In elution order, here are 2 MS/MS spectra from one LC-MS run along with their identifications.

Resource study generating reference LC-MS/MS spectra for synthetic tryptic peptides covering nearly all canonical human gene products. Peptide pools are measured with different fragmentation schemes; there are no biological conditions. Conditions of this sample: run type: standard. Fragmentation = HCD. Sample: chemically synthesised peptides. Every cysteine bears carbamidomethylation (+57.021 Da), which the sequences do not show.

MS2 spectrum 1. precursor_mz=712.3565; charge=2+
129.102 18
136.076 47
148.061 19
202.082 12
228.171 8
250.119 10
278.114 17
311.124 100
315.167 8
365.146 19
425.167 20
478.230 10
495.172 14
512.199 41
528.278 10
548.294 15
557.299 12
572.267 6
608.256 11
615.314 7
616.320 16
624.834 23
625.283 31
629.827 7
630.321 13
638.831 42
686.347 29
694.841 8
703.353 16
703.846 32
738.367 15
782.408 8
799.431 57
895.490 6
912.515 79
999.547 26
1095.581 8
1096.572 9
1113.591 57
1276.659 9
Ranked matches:
#1 VKDANSALLSNYE - 0.98
Ion assignments: 311.124 -> y2 | 912.515 -> b9 | 799.431 -> b8 | 1113.591 -> b11 | 136.076 -> Imm-Y | 638.831 -> b12 2+ | 512.199 -> y4 | 703.846 -> p-NH3 2+ | 625.283 -> y5 | 686.347 -> b7 | 999.547 -> b10 | 425.167 -> y3 | 148.061 -> y1 | 365.146 -> int SNY | 278.114 -> int NY | 703.353 -> p-H2O 2+ | 738.367 -> y6 | 548.294 -> b11-H2O 2+ | 495.172 -> y4-NH3 | 630.321 -> b12-NH3 2+ | 557.299 -> b11 2+ | 202.082 -> int NS | 608.256 -> y5-NH3 | 478.230 -> int LSNY | 528.278 -> b5 | 250.119 -> int NY-CO | 1096.572 -> b11-NH3 | 1276.659 -> b12 | 1095.581 -> b11-H2O | 228.171 -> b2 | 315.167 -> int KDA | 782.408 -> b8-NH3 | 615.314 -> b6 | 629.827 -> b12-H2O 2+ | 895.490 -> b9-NH3

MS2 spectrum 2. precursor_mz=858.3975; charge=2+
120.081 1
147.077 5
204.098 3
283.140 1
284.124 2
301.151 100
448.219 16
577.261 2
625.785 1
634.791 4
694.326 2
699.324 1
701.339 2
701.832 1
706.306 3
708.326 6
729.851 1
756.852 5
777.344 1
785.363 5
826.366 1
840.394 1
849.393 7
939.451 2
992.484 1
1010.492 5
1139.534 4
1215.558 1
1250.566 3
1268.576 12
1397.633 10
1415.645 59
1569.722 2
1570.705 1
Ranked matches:
#1 EAGGPEERLAEEFPGQ - 0.99
Ion assignments: 301.151 -> y3 | 1415.645 -> b13 | 448.219 -> y4 | 1268.576 -> b12 | 1397.633 -> b13-H2O | 849.393 -> p-H2O 2+ | 708.326 -> b13 2+ | 147.077 -> y1 | 756.852 -> b14 2+ | 1010.492 -> b10 | 785.363 -> b15 2+ | 634.791 -> b12 2+ | 1139.534 -> b11 | 1250.566 -> b12-H2O | 204.098 -> y2 | 706.306 -> y6 | 577.261 -> y5 | 939.451 -> b9 | 701.339 -> y12 2+ | 1569.722 -> b15 | 284.124 -> y3-NH3 | 283.140 -> y3-H2O | 992.484 -> b10-H2O | 777.344 -> y7 | 699.324 -> b13-H2O 2+ | 625.785 -> b12-H2O 2+ | 120.081 -> Imm-F | 729.851 -> y13 2+ | 826.366 -> b8